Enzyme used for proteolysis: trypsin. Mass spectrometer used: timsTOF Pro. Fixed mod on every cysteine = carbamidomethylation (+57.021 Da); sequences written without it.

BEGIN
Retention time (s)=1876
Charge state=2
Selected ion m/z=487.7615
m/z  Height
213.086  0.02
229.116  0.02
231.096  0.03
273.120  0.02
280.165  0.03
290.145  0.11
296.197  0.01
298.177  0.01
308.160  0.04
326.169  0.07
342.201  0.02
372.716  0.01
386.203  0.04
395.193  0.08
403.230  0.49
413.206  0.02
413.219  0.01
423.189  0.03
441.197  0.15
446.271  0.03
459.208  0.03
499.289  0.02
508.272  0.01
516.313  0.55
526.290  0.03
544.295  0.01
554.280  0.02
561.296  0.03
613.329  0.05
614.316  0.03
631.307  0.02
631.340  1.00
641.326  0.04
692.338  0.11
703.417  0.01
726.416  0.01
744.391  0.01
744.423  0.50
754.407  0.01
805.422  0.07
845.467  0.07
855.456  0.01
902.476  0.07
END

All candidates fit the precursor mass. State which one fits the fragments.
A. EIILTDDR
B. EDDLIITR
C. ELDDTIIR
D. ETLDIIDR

D, sequence ETLDIIDR. Matched b and y fragment ions: 2 for A, 1 for B, 1 for C and 9 for D.

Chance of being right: 0.99
Peak annotations: 290.15 is y2 +DR, 403.23 is y3 +I, 516.31 is y4 +I, 631.34 is y5 +D, 744.42 is y6 +L, 372.72 is y6++, 845.47 is y7 +T, 231.10 is b2 +ET, 459.21 is b4 +LD, 273.12 is y2-NH3, 386.20 is y3-NH3, 499.29 is y4-NH3, 613.33 is y5-H2O, 614.32 is y5-NH3, 726.42 is y6-H2O, 213.09 is b2-H2O, 326.17 is b3-H2O, 441.20 is b4-H2O, 554.28 is b5-H2O, 229.12 is LD internal, 342.20 is LDI internal
Likely interfering peptide: APIMDALSR (2+, m/z 487.26): 413.22 is b4, 446.27 is y4, 561.30 is y5, 692.34 is y6, 805.42 is y7, 902.48 is y8